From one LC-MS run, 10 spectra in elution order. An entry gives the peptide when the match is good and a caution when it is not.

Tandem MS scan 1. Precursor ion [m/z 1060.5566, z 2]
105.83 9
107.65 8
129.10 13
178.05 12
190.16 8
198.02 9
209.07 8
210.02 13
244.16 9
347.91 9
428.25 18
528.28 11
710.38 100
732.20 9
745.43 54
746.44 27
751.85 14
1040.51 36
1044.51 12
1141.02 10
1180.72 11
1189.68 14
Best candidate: AAADKAAAQQQIEIPGQPSPK via the M+1 peak [toss-up]
What each peak is:
y2: 244.16
y4: 428.25
y7: 710.38
b6: 528.28
y1-H2O: 129.10

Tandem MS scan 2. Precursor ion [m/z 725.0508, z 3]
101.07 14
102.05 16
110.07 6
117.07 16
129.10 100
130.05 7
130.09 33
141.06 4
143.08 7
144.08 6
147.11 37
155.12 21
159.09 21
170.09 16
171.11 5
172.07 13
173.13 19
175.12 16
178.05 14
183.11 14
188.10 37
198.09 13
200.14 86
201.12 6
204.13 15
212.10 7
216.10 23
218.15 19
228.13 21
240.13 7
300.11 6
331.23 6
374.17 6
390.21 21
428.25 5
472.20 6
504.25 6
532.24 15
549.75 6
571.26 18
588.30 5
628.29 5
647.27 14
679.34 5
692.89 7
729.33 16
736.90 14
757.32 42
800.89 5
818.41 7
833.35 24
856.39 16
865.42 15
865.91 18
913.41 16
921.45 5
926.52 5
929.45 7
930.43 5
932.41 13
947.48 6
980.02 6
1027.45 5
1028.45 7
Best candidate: (+57.02)-SAGTKASELRELGNEELLAK [toss-up]
What each peak is:
y1: 147.11
y2: 218.15
y3: 331.23
y12(2+): 692.89
b2: 216.10
b4: 374.17
b13(2+): 679.34
b15(2+): 800.89
b16(2+): 865.42
y1-H2O: 129.10
y1-NH3: 130.09
y2-H2O: 200.14
y2-NH3: 201.12
b2-H2O: 198.09
a1: 117.07
a2: 188.10
E immonium: 102.05
b16(2+)+i: 865.91

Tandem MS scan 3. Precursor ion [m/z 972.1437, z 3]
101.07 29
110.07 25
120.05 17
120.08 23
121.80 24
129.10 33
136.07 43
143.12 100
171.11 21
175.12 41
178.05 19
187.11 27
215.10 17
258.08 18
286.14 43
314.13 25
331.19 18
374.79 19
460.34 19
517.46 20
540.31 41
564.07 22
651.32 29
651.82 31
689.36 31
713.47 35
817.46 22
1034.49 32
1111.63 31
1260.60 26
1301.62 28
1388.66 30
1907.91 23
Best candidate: GIDVEGVTHVINYQSPEEEKTYLHR via the M+1 peak [likely] or GIDVEGVTHVIN(+0.98)YQSPEEEKTYLHR [long shot] or GIDVEGVTHVINYQ(+0.98)SPEEEKTYLHR [long shot]
The extra dalton could be deamidation or an isotope peak.
Organism: Streptomyces coelicolor
What each peak is for the first candidate:
y1: 175.12
y5: 689.36
y6: 817.46
y10(2+): 651.32
y11: 1388.66
b2: 171.11
b3: 286.14
b23(2+): 1301.62
a2: 143.12
internal DV-CO: 187.11
internal DV: 215.10
internal SPE: 314.13
Q immonium: 101.07
H immonium: 110.07
Y immonium: 136.07
y10(2+)+i: 651.82

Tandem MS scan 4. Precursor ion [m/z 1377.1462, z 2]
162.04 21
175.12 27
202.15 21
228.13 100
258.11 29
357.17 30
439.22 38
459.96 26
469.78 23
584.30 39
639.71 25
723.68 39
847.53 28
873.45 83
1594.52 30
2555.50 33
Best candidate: AGVVQEVSADYITTTNDDGTYITYR via the M+1 peak [toss-up]
What each peak is:
y1: 175.12
y3: 439.22
y7: 873.45
b3: 228.13
b6: 584.30
internal QE: 258.11
internal VQE: 357.17

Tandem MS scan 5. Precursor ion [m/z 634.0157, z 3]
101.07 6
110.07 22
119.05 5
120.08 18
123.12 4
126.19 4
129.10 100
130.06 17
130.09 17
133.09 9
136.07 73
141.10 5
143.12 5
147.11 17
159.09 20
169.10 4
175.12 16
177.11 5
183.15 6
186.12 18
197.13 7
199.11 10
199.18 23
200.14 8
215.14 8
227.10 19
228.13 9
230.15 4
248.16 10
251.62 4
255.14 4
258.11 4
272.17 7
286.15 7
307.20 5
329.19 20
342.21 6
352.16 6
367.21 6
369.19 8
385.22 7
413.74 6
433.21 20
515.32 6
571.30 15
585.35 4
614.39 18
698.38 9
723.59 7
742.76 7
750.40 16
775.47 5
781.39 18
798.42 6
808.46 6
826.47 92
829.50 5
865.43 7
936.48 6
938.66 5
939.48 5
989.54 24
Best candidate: (+43.01)-GGKVWINIYPDRPLTK [very likely]
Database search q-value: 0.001
Organism: Streptomyces coelicolor
What each peak is:
y1: 147.11
y2: 248.16
y5: 614.39
y7: 826.47
y7(2+): 413.74
y8: 989.54
b3: 286.15
b4: 385.22
b5: 571.30
b7: 798.42
y1-H2O: 129.10
y1-NH3: 130.09
y2-H2O: 230.15
y7-H2O: 808.46
b4-H2O: 367.21
b7-NH3: 781.39
internal GK: 186.12
internal LT-H2O: 197.13
internal IN-CO: 200.14
internal LT: 215.14
internal IN: 228.13
internal PDR: 369.19
Y immonium: 136.07
W immonium: 159.09

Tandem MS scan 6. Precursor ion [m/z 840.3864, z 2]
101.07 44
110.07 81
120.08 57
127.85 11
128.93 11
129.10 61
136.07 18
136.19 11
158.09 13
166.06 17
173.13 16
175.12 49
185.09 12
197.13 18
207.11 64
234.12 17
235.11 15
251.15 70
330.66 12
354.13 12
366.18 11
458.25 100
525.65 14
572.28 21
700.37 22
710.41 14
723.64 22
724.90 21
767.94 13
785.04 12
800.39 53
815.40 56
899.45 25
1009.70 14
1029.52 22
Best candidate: SFQDGDTIDIEPWR via the M+1 peak [very likely]
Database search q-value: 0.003
Organism: Streptomyces coelicolor
What each peak is:
y1: 175.12
y3: 458.25
y5: 700.37
y6: 815.40
y8: 1029.52
b2: 235.11
y1-NH3: 158.09
a2: 207.11
Q immonium: 101.07
F immonium: 120.08

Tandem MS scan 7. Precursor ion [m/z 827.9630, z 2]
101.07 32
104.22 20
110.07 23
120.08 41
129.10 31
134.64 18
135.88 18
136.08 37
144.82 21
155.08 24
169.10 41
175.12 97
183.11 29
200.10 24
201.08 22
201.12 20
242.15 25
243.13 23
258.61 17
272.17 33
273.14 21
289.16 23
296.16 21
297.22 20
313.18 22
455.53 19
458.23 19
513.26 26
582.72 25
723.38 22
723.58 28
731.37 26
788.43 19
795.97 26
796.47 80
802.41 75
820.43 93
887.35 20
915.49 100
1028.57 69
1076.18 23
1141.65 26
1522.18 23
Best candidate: EALQAILIASANNVAR via the M+1 peak [very likely]
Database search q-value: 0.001
Organism: Streptomyces coelicolor
What each peak is:
y1: 175.12
y7: 731.37
y8: 802.41
y9: 915.49
y10: 1028.57
y11: 1141.65
b2: 201.08
b5: 513.26
b3-H2O: 296.16
internal ALQ: 313.18
Q immonium: 101.07

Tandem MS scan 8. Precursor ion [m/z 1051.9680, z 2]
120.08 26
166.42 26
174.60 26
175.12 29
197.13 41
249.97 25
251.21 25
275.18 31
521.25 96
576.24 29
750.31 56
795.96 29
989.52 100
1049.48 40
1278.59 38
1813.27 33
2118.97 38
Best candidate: GMSQSSVFTQWINDSMAGR via the M+1 peak [very likely]
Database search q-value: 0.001
Organism: Streptomyces coelicolor
What each peak is:
y1: 175.12
y5: 521.25
y7: 750.31
y9: 1049.48
y11: 1278.59
F immonium: 120.08

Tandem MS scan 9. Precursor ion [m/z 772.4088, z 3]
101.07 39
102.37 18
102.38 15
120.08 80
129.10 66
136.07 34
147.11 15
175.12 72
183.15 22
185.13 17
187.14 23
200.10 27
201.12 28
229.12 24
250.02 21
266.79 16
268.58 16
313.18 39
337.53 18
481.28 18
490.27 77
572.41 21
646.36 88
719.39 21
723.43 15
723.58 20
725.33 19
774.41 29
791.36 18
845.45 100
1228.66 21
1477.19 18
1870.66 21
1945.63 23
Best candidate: LAQISVEIIDQC(+57.02)VAQGVPFAR via the M+1 peak [very likely]
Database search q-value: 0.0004
Organism: Streptomyces coelicolor
What each peak is:
y1: 175.12
y4: 490.27
y6: 646.36
y7: 774.41
y8: 845.45
b2: 185.13
b3: 313.18
internal AQ: 200.10
internal IS: 201.12
internal VE: 229.12
Q immonium: 101.07
F immonium: 120.08

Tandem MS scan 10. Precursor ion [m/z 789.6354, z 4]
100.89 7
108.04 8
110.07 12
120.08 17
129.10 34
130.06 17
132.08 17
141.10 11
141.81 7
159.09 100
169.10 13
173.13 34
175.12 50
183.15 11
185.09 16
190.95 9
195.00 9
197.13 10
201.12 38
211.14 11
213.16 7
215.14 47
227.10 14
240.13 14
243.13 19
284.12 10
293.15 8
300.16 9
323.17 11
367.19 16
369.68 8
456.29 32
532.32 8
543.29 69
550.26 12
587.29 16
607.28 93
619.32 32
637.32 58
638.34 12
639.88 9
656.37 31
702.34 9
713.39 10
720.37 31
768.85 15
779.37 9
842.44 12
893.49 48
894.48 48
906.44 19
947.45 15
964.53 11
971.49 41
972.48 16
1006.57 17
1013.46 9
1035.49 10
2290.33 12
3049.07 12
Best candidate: ALDHTVPDDLKSEDLQDLIEWLGEM(+15.99)VR via the M+2 peak [toss-up] or ALDHTVPDDLKSEDLQ(+0.98)DLIEWLGEM(+15.99)VR via the M+1 peak [toss-up]
The extra dalton could be deamidation or an isotope peak.
Organism: Streptomyces coelicolor
What each peak is for the first candidate:
y1: 175.12
y4: 550.26
y5: 607.28
y6: 720.37
y7: 906.44
y8: 1035.49
b3: 300.16
b6: 637.32
b14(2+): 768.85
y5-CH4SO: 543.29
y6-CH4SO: 656.37
y7-CH4SO: 842.44
b6-H2O: 619.32
b13-H2O(2+): 702.34
H immonium: 110.07
W immonium: 159.09

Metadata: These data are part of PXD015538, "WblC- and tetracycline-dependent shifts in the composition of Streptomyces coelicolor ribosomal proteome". Origin (species): Streptomyces coelicolor A3(2). Sample conditions: strain: A3(2); material: 70S ribosome fraction; genotype: wild type; treatment: untreated. Cleavage enzyme: trypsin. The instrument was Q Exactive, and the fragmentation method was HCD.